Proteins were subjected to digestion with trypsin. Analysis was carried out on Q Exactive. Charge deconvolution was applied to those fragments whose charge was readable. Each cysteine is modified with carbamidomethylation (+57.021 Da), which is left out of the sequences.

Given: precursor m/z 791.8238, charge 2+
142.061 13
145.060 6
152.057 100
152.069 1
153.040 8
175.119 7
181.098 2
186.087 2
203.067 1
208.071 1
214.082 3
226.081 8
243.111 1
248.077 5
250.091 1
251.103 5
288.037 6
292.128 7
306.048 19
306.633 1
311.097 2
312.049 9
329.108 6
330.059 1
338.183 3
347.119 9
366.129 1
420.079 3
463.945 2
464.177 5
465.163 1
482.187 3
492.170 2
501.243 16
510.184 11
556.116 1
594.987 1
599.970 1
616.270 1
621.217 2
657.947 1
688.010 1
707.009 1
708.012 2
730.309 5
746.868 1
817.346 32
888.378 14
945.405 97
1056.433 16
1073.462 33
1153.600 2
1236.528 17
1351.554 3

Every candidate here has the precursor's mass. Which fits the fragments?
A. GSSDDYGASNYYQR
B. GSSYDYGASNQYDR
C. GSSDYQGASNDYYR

Choice C (GSSDYQGASNDYYR). Looking at matched b and y ions, we get 5 for A, 5 for B and 14 for C.

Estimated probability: 99%
What each peak is: y8 (945.405); y9 (1073.462); y6 (817.346); y10 (1236.528); y9-NH3 (1056.433); y3 (501.243); y7 (888.378); b5 (510.184); b4 (347.119); internal YQ (292.128); y1 (175.119); b2 (145.060); b4-H2O (329.108); internal DYQG (464.177); y5 (730.309); b3-H2O (214.082); y11 (1351.554); a5 (482.187); y2 (338.183); b5-H2O (492.170); b6-NH3 (621.217); internal QG (186.087); internal SDY (366.129); y4 (616.270); internal SD (203.067)